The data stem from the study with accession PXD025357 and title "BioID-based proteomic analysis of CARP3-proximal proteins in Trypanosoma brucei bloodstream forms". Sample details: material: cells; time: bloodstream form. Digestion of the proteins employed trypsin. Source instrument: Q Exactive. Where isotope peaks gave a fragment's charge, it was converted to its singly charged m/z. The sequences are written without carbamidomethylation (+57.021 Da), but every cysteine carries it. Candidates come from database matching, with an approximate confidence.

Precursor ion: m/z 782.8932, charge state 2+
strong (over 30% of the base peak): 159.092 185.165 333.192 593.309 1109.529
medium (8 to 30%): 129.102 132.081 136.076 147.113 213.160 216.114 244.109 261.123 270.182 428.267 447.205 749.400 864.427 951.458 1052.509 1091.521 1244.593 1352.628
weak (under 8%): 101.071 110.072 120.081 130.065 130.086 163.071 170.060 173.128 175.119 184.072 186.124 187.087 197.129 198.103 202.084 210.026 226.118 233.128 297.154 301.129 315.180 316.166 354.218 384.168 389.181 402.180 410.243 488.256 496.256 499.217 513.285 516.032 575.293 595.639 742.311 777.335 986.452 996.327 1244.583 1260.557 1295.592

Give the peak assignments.
129.102 [y1-H2O], 130.086 [y1-NH3], 136.076 [Y immonium], 147.113 [y1], 159.092 [W immonium], 185.165 [a2], 197.129 [int(VP)], 213.160 [b2], 216.114 [int(GW-CO)], 233.128 [int(PY-CO)], 244.109 [int(GW)], 261.123 [int(PY)], 270.182 [b3], 301.129 [int(GWG)], 315.180 [y2-H2O], 316.166 [y2-NH3], 333.192 [y2], 402.180 [int(GWGT)], 447.205 [int(PYW)], 496.256 [y3], 513.285 [b5], 593.309 [y4], 749.400 [y6], 864.427 [y7], 951.458 [y8], 1052.509 [y9], 1091.521 [y10-H2O], 1109.529 [y10], 1352.628 [y12]

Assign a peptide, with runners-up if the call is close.
#1 LVGWGTSN[Deamidated]GVPYWK	99%

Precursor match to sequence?
Calculation gives m/z 782.8934, hence an error of -0.2 ppm.

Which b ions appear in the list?
b2, b3 and b5.